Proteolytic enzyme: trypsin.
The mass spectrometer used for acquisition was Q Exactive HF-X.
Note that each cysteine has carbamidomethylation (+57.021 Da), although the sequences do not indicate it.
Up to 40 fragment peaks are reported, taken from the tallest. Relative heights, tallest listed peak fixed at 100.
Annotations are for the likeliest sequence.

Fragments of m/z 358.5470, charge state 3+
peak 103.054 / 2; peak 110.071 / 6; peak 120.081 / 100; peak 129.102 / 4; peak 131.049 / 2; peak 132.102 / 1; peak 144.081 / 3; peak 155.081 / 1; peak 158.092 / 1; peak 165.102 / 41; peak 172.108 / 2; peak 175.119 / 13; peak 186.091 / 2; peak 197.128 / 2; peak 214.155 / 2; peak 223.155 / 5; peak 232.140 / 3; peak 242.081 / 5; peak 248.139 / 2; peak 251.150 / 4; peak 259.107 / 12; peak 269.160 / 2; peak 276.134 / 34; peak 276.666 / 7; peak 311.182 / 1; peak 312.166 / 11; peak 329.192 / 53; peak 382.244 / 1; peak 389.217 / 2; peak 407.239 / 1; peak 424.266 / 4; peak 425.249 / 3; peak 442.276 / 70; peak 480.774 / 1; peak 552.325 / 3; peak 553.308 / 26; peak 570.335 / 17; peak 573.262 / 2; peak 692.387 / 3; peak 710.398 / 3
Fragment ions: 175.119 is y1 +R; 232.140 is y2 +G; 329.192 is y3 +P; 165.102 is y3(2+); 442.276 is y4 +L; 570.335 is y5 +Q; 158.092 is y1-NH3; 311.182 is y3-H2O; 312.166 is y3-NH3; 424.266 is y4-H2O; 425.249 is y4-NH3; 553.308 is y5-NH3; 155.081 is int PG; 248.139 is int FQ-CO; 276.134 is int FQ; 389.217 is int FQL; 120.081 is imm. F
Sequences that fit:
* VTRFQLPGR (0.99)
Modified residues: none | Backbone bonds with an ion: 5 of 8 | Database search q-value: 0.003 | Stretches of unproven order: V1-F4